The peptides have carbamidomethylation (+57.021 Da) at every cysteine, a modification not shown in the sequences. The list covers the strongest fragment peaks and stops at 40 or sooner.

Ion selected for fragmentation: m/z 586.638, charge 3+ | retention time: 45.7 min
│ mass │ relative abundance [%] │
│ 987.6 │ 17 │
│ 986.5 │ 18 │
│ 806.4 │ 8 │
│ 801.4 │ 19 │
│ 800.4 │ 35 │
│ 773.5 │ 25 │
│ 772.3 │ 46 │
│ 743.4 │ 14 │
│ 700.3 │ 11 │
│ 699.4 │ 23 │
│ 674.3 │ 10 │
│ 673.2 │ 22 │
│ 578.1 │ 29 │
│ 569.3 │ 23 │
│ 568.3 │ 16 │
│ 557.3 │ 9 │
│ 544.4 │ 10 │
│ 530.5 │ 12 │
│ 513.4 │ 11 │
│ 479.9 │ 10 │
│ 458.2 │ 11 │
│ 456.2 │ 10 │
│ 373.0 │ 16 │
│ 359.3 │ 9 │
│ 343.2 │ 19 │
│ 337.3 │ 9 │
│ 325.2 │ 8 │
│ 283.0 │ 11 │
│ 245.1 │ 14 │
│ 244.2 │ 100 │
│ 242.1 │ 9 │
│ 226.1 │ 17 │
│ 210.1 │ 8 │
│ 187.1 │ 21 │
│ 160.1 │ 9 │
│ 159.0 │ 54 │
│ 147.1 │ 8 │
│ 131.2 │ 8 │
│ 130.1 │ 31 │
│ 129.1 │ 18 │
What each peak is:
y1-18 129.1
y1-17 130.1
y1 147.1
imm(W) 159.0
y2-18 226.1
y2 244.2
b3 283.0
b6^2+ 337.3
y3 359.3
y4 458.2
b8^2+ 479.9
b9^2+ 530.5
y5-17 569.3
b6 673.2
b6 13C 674.3
y6 699.4
b7 772.3
b7 13C 773.5
y7 800.4
y7 13C 801.4
b14^2+ 806.4
y8 986.5
Best match: GPKTECVWTLQVDPK (confidence 99%)
Mods: only the fixed ones
Elemental formula: C78H124N20O24S
Monoisotopic mass: 1756.8818 Da
Explained intensity: 69%
Backbone bonds with an ion: 9 of 14
Neutral mass: 1756.892 Da

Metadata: Biological source: Sus scrofa domesticus. Enzymatic digestion was performed using trypsin. Fragmentation by HCD. Fragment tolerance: 0.5 m/z.